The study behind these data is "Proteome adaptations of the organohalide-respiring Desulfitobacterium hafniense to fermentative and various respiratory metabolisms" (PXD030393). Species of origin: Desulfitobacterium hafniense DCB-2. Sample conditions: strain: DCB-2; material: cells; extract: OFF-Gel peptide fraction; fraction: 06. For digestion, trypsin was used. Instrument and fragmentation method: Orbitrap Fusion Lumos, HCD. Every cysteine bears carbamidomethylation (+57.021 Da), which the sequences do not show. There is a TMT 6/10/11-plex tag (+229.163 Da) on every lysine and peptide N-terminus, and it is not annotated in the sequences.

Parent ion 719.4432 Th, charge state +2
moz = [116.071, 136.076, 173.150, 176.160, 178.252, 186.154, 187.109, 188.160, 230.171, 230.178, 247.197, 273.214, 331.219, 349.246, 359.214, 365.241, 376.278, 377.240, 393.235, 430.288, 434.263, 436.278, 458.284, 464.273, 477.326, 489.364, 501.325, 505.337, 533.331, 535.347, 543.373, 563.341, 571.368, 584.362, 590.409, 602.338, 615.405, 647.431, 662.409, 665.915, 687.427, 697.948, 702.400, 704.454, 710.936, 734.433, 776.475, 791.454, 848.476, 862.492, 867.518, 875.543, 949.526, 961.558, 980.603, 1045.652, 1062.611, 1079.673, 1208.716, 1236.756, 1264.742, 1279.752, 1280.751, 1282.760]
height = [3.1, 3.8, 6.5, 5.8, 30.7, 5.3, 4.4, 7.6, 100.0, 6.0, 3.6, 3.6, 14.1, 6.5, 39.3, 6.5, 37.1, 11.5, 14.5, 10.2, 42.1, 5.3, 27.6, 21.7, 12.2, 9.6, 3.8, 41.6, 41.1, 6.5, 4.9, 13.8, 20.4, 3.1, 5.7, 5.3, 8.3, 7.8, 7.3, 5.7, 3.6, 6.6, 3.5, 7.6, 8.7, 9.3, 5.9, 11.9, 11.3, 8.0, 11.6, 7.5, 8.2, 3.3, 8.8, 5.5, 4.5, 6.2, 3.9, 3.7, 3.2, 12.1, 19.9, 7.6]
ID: YAVVEAVTK (prob. 99%)
Formula: C61[13C]8H114N12[15N]2O18
Monoisotopic mass: 1436.8645 Da
Error: +5.1 ppm
Share of listed intensity explained: 37%
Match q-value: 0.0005
Taxon: Desulfitobacterium hafniense
Precursor neutral mass: 1436.872 Da
Order not shown by the fragments: none
What each peak is:
376.278	y1
477.326	y2
647.431	y4
776.475	y5
875.543	y6
1045.652	y8
393.235	b1
464.273	b2
563.341	b3
662.409	b4
791.454	b5
862.492	b6
961.558	b7
1062.611	b8
365.241	a1
436.278	a2
535.347	a3
710.936	prec-NH3++
136.076	imm(Y)
230.171	intact tag